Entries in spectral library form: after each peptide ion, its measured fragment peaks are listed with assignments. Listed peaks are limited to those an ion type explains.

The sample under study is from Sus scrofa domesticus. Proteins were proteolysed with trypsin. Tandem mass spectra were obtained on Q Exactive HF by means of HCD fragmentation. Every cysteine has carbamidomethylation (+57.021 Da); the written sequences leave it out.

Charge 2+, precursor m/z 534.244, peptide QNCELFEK
```
(101.071,899) <a1+>
(102.055,258) <imm. E>
(120.081,1000) <imm. F>
(129.102,736) <y1-H2O+>
(130.086,566) <y1-NH3+>
(133.043,290) <imm. C(cam)>
(147.112,907) <y1+>
(225.097,262) <b2-H2O+>
(226.082,314) <b2-NH3+>
(258.144,701) <y2-H2O+>
(276.155,378) <y2+>
(386.111,328) <b3-NH3+>
(423.222,587) <y3+>
(514.171,418) <b4-H2O+>
(525.237,316) <parent-H2O++>
(536.308,419) <y4+>
(627.251,421) <b5-H2O+>
(825.372,539) <y6+>
```
Probability: 99%

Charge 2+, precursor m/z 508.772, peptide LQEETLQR
```
(102.055,252) <imm. E>
(175.119,476) <y1+>
(225.123,219) <b2-NH3+>
(242.149,265) <b2+>
(303.177,136) <y2+>
(443.225,301) <y7-H2O++>
(517.308,348) <y4+>
(646.352,262) <y5+>
(775.392,1000) <y6+>
(886.426,284) <y7-NH3+>
(903.444,200) <y7+>
```
Probability: 99%

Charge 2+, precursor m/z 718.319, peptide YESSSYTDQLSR
```
(102.055,62) <imm. E>
(136.076,1000) <imm. Y>
(175.118,220) <y1+>
(201.122,61) <internal-LS>
(216.098,86) <internal-DQ-CO>
(244.094,117) <internal-DQ>
(265.118,902) <a2+>
(293.113,422) <b2+>
(476.227,69) <y8-H2O++>
(503.292,293) <y4+>
(618.319,155) <y5+>
(882.429,327) <y7+>
(969.464,341) <y8+>
(1056.488,207) <y9+>
(1143.523,742) <y10+>
(1272.571,83) <y11+>
```
Probability: 99%